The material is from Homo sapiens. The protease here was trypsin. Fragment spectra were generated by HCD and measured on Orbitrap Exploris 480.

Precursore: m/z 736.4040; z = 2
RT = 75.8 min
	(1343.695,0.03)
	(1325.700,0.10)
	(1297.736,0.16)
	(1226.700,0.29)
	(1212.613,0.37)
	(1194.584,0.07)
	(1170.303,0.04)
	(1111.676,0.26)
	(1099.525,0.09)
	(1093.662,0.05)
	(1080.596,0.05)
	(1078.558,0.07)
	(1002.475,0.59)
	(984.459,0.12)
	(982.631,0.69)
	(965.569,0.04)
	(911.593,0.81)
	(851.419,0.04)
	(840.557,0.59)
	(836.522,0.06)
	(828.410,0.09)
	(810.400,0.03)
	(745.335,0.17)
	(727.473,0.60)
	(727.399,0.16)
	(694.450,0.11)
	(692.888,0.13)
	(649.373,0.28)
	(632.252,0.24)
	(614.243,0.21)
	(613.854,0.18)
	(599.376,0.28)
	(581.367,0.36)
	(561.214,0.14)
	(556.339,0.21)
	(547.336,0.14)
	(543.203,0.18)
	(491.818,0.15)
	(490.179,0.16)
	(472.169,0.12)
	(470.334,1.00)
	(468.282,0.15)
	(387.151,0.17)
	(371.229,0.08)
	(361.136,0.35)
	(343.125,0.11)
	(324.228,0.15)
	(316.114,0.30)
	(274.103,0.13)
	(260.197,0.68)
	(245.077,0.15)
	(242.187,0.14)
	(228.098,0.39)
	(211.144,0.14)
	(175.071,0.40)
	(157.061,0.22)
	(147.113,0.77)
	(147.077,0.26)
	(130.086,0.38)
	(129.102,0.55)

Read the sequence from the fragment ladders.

The 2+ precursor ion, m/z 736.4040, has neutral mass 1470.793 Da.

y series, read from the C-terminus, beginning at water plus a proton (19.018):
y1 147.113: +128.095 = K
y2 260.197: +113.084 = L/I
y4 470.334: +210.137 = tentatively L/I + P, order unknown
y5 599.376: +129.042 = E
y6 727.473: +128.097 = K
y7 840.557: +113.084 = L/I
y8 911.593: +71.036 = A
y9 982.631: +71.038 = A
y10 1111.676: +129.045 = E
y11 1226.700: +115.024 = D
y12 1297.736: +71.036 = A
Interval from the last y ion to the full peptide (MH+): 174.06 = tentatively A + C, or S + S, order unknown

b ions in order from the N-terminus, measured from a proton (1.007):
b2 175.071: +174.064 = tentatively A + C, or S + S, order unknown
b(n) 361.136: +186.065 = tentatively W, or A + D, or E + G, order unknown
b(n) 490.179: +129.043 = E
b(n) 561.214: +71.035 = A
b(n) 632.252: +71.038 = A
b(n) 745.335: +113.083 = L/I
b(n) 1002.475: +257.140 = tentatively E + K, or R + T, order unknown
b(n) 1099.525: +97.050 = P
b(n) 1212.613: +113.088 = L/I
b(n) 1325.700: +113.087 = L/I
Spacing between the final b ion and MH+ minus water: 128.09 = K

Putting the steps together: [gap 174.064]ADEAALKEPLLK. This is not a full sequence. Any L could be I.

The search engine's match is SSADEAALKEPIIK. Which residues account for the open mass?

174.064 = SS (calculated 174.064)
Peptide mass: 1470.793 Da (calculated).

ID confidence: 0.99
Peak labels:
470.334  y4
911.593  y8
147.113  y1
982.631  y9
260.197  y2
727.473  y6
1002.475  b10
840.557  y7
129.102  y1-H2O
175.071  b2
228.098  b3-H2O
130.086  y1-NH3
1212.613  b12
581.367  y5-H2O
361.136  b4
316.114  internal-ADE
1226.700  y11
649.373  y12(2+)
599.376  y5
147.077  a2
1111.676  y10
632.252  b7
157.061  b2-H2O
556.339  y10(2+)
614.243  b7-H2O
543.203  b6-H2O
613.854  y11(2+)
387.151  internal-ADEA
745.335  b8
727.399  prec-H2O(2+)
1297.736  y12
490.179  b5
491.818  y9(2+)
324.228  internal-PII
468.282  internal-LKEP
245.077  internal-DE
547.336  y10-H2O(2+)
561.214  b6
211.144  internal-PI
242.187  y2-H2O
274.103  internal-SAD
692.888  y13(2+)
984.459  b10-H2O
472.169  b5-H2O
343.125  b4-H2O
1325.700  b13
1099.525  b11
371.229  internal-LKE
1093.662  y10-H2O